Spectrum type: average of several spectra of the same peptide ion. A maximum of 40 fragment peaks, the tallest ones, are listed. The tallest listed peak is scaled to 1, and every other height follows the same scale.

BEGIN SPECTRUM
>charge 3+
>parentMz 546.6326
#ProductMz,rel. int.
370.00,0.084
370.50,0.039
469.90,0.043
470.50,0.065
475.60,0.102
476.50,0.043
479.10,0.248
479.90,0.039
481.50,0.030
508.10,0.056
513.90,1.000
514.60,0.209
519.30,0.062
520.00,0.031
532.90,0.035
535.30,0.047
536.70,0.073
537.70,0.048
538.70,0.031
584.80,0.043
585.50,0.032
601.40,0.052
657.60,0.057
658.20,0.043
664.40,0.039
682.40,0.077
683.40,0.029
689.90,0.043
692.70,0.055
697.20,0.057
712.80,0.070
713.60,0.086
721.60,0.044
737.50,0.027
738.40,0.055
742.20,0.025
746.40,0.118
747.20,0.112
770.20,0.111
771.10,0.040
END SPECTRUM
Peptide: VPQNKDFAHMPLLK
Probability: 99%
Theoretical neutral mass: 1636.8759 Da | Share of listed intensity explained: 51% | Bond coverage: 5 of 13 | Protein: Sterol 26-hydroxylase, mitochondrial (Cyp27a1, P17178) | Residues: 376-389 | Protein's organism: Rattus norvegicus
Peak assignments: 601.40: y5, 738.40: y6, 370.00: y6^2, 479.10: y8^2, 770.20: y13^2, 513.90: y13^3, 682.40: b6, 746.40: b13^2, 683.40: b6 13C

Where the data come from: The sample under study is from Rattus norvegicus. Frag. method: CID. The fragment scans are low resolution (about ±0.5 m/z).